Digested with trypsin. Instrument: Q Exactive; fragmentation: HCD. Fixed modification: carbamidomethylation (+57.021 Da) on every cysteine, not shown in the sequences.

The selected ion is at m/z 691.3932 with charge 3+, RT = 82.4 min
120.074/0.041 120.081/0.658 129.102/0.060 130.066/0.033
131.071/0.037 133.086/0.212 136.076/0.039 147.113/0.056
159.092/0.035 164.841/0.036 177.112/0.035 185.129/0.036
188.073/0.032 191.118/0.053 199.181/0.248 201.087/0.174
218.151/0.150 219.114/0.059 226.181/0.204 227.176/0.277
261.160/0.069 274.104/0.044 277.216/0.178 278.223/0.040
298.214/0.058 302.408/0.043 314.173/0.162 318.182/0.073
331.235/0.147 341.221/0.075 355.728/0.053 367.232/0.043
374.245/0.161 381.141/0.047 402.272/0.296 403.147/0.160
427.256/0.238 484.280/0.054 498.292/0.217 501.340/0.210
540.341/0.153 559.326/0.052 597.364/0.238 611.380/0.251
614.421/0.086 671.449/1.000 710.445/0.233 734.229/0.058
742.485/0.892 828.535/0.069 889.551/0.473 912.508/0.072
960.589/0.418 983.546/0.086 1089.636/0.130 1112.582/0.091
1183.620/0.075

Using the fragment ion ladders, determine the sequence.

Neutral precursor mass: 2071.158 Da, from m/z 691.3932 at charge 3+.

y ions in order from the C-terminus, measured from water plus a proton (19.018):
y1 147.113: +128.095 = K
y2 218.151: +71.038 = A
y3 331.235: +113.084 = L/I
y4 402.272: +71.037 = A
y5 501.340: +99.068 = V
y6 614.421: +113.081 = L/I
y7 671.449: +57.028 = G
y8 742.485: +71.036 = A
y9 889.551: +147.066 = F
y10 960.589: +71.038 = A
y11 1089.636: +129.047 = E
Difference between MH+ and the last y ion: 982.53 = a gap of unknown composition

Series: b; read from: N-terminus; start: a proton (1.007):
b2 227.176: +226.169 = possibly L/I + L/I
b3 298.214: +71.038 = A
b4 427.256: +129.042 = E
b5 540.341: +113.085 = L/I
b6 611.380: +71.039 = A
b7 710.445: +99.065 = V
b9 912.508: +202.063 = perhaps A + M, or D + S (order unknown)
b10 983.546: +71.038 = A
b11 1112.582: +129.036 = E
b12 1183.620: +71.038 = A

Together the steps give [226.169]AELAV[202.063]AEAFAGLVALAK, with each open stretch written as its mass. Each L may be isoleucine.

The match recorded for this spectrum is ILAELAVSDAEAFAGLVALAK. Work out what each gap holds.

IL accounts for the 226.169 gap (calc. 226.168).
SD accounts for the 202.063 gap (calc. 202.059).
Its calculated mass is 2071.157 Da, and the precursor gives 2071.158.

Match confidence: almost certain
Assigned peaks:
m/z 147.11: y1 +K
m/z 218.15: y2 +A
m/z 331.24: y3 +L
m/z 402.27: y4 +A
m/z 501.34: y5 +V
m/z 614.42: y6 +L
m/z 671.45: y7 +G
m/z 742.49: y8 +A
m/z 889.55: y9 +F
m/z 960.59: y10 +A
m/z 1089.64: y11 +E
m/z 227.18: b2 +IL
m/z 298.21: b3 +A
m/z 427.26: b4 +E
m/z 540.34: b5 +L
m/z 611.38: b6 +A
m/z 710.45: b7 +V
m/z 912.51: b9 +SD
m/z 983.55: b10 +A
m/z 1112.58: b11 +E
m/z 1183.62: b12 +A
m/z 129.10: y1-H2O
m/z 199.18: a2
m/z 185.13: internal-LA
m/z 191.12: internal-AF-CO
m/z 201.09: internal-AE
m/z 219.11: internal-AF
m/z 274.10: internal-SDA
m/z 314.17: internal-LAE
m/z 341.22: internal-AGLV
m/z 403.15: internal-SDAE
m/z 120.08: Imm-F